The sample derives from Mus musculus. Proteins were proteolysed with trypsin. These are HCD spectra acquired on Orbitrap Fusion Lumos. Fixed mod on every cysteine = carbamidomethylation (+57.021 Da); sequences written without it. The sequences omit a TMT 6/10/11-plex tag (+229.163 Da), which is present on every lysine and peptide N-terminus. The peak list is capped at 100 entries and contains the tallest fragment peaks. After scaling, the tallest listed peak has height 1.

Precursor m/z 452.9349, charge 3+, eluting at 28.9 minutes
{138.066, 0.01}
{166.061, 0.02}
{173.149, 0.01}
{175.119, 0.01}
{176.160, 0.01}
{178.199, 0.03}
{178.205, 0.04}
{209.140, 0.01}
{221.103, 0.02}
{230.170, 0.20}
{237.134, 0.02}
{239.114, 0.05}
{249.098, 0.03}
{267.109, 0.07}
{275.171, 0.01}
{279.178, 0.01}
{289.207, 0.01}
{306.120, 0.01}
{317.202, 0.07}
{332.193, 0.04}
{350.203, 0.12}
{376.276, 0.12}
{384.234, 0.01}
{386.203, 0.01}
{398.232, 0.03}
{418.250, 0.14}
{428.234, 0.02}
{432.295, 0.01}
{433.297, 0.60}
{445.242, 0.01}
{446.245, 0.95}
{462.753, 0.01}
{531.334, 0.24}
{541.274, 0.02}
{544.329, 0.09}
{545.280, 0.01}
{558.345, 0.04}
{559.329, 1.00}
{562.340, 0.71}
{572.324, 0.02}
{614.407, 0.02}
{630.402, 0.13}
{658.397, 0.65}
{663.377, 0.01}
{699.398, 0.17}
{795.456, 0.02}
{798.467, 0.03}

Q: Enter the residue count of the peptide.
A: A total of 8 residues.

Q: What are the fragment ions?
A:
ion	m/z
y1 +K	376.276
y2 +G	433.297
y3 +E	562.340
y4 +H	699.398
y4^2	350.203
y5 +V	798.467
b1 +S	317.202
b2 +E	446.245
b3 +I	559.329
b4 +V	658.397
b5 +H	795.456
b5^2	398.232
b6^2 +E	462.753
y3-18	544.329
b2-18	428.234
a1	289.207
a2	418.250
a3	531.334
a4	630.402
int(VH-28)	209.140
int(VH)	237.134
int(HE-28)	239.114
int(HE-18)	249.098
int(HE)	267.109
whole tag	230.170

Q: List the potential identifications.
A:
  SEIVHEGK (99%)

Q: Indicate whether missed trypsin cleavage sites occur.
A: Missed cleavages: none.

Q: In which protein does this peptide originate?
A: Fatty acid-binding protein, liver (Fabp1, P12710), residues 39 to 46.

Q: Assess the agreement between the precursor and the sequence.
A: The m/z calculates to 452.9344, so the error is +1.0 ppm.